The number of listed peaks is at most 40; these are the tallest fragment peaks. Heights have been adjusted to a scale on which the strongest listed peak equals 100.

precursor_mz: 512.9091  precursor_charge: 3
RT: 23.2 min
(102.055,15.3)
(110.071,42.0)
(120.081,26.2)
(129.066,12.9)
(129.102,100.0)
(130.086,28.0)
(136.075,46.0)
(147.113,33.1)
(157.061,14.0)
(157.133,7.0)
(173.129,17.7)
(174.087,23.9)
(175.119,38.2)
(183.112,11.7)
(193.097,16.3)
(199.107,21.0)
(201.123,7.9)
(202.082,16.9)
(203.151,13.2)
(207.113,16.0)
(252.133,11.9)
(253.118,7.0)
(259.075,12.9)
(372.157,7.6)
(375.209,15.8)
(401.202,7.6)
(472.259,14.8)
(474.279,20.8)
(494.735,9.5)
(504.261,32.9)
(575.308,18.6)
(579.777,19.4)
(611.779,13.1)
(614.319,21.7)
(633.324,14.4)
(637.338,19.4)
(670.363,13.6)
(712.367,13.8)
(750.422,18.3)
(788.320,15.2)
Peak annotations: 147.113 -> y1 +K; 575.308 -> y6; 712.367 -> y7 +H; 494.735 -> y9^2+ +M[+15.9949]E; 611.779 -> y11^2+ +AY; 202.082 -> b2 +NS; 129.102 -> y1-H2O; 130.086 -> y1-NH3; 579.777 -> y11-CH4SO^2+; 174.087 -> a2; 102.055 -> immonium E; 110.071 -> immonium H; 136.075 -> immonium Y
Leading candidate: NSIAYM[+15.9949]EHASGNVK - 90%
Modifications: oxidation on M6
Theoretical neutral mass: 1535.7038 Da
Precursor mass error: +1.1 ppm
Bond coverage: 6 of 13
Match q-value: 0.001
Protein match: Collagen type III alpha 1 chain (COL3A1, A0A8D2BLC3)
Taxon: Sus scrofa
Precursor neutral mass: 1535.705 Da

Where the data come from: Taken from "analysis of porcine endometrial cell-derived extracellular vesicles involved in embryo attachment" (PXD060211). Organism: Sus scrofa domesticus. Conditions of this sample: strain: primary endometrial cells; material: extracellular vesicles from cell culture medium; medium: DMEM without fetal bovine serum. Enzymatic digestion was performed using trypsin. The experiment used Q Exactive as its mass spectrometer.